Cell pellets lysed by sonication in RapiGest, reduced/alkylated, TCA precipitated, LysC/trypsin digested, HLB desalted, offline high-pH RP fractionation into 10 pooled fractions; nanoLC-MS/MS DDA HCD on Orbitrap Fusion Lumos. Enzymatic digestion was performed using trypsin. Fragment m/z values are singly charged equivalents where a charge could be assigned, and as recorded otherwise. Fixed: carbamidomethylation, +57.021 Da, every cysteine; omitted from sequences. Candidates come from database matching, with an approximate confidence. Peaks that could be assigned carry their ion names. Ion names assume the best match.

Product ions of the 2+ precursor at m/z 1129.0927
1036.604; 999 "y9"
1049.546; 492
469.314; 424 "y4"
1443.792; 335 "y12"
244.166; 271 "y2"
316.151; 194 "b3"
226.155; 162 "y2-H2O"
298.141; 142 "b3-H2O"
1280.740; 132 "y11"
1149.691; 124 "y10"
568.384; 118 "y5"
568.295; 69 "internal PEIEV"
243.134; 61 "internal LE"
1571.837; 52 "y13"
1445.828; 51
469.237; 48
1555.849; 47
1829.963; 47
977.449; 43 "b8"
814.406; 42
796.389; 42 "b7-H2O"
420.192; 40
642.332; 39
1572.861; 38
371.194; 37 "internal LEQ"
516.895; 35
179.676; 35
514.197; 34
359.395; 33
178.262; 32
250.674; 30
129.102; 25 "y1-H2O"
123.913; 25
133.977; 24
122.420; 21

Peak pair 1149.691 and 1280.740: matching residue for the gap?
gap=131.049; residue=methionine (M); residue mass=131.040

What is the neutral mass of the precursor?
A neutral mass of 2256.171 Da follows from (m/z − 1.00728) × 2.

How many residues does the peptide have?
It contains 19 residues.

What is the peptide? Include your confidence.
ESVLEQQYMIPEIEVPKPK
Match confidence: 0.99

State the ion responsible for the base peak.
The ion at m/z 1036.604 is y9, corresponding to the last 9 residues (PEIEVPKPK), charge 1+.